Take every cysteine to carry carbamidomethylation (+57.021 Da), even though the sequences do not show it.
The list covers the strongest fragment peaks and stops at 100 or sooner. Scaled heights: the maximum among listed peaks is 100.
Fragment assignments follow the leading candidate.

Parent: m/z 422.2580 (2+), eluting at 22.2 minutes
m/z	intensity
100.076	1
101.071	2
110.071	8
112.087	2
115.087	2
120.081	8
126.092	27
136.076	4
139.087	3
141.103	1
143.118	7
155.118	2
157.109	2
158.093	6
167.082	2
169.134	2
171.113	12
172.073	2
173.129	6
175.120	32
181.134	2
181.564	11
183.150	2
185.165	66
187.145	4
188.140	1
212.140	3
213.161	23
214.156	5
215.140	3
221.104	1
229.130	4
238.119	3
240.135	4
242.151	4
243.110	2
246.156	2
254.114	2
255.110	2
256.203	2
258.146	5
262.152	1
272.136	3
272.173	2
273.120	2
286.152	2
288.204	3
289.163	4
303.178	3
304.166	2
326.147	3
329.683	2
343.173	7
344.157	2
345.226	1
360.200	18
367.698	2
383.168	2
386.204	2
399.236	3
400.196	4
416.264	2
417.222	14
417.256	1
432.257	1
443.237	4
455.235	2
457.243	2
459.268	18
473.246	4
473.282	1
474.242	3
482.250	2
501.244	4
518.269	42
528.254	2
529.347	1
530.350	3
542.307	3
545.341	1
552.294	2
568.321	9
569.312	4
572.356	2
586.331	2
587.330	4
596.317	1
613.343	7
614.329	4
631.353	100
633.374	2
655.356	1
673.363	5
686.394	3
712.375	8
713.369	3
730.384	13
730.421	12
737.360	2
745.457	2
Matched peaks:
* 175.120 = y1
* 126.092 = immonium K(ac)-NH3
* 171.113 = b2
* 730.421 = y7
* 143.118 = a2
* 158.093 = y1-NH3
* 229.130 = y2-NH3
* 399.236 = y3-NH3
* 112.087 = immonium R-NH3
* 157.109 = y1-H2O
* 246.156 = y2
* 416.264 = y3
* 529.347 = y4
Interpretation: IGGSIK(+42.01)AR (prob. 0.90)
Mods: acetylation on K6
Calculated monoisotopic mass: 842.4974 Da
Mass error: +4.8 ppm
Matched intensity: 17%
Backbone bonds with an ion: 6 of 7
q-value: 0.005
Observed mass: 842.501 Da
Order taken from the database: G3-S4

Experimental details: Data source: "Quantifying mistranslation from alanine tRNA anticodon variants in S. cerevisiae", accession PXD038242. Source species: Saccharomyces cerevisiae. Sample conditions: material: cells; medium: medium lacking leucine and uracil. Proteins were subjected to digestion with trypsin. The instrument was Orbitrap Eclipse, and the fragmentation method was HCD.